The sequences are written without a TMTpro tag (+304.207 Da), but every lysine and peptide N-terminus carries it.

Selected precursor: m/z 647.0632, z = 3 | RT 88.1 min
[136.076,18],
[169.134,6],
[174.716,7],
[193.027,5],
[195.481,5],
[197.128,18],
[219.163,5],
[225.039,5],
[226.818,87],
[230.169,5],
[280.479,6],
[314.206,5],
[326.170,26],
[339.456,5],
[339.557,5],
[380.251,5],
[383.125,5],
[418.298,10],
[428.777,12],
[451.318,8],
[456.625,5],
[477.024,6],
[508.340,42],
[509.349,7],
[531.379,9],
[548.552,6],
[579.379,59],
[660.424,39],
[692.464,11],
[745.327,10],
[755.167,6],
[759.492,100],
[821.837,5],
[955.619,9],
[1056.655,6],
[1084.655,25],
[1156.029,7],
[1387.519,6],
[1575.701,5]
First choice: LIEVPVEYIAGK [99%]
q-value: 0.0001
Stretches of unproven order: P5-V6
Matched peaks: imm(Y) 136.076 | internal VP-CO 169.134 | internal VP 197.128 | internal EVP 326.170 | b1 418.298 | y1 451.318 | y2 508.340 | b2 531.379 | y3 579.379 | b3 660.424 | y4 692.464 | b4 759.492 | b6 955.619 | a7 1056.655 | b7 1084.655

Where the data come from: The proteins were cleaved with trypsin. Instrument used: Orbitrap Fusion Lumos.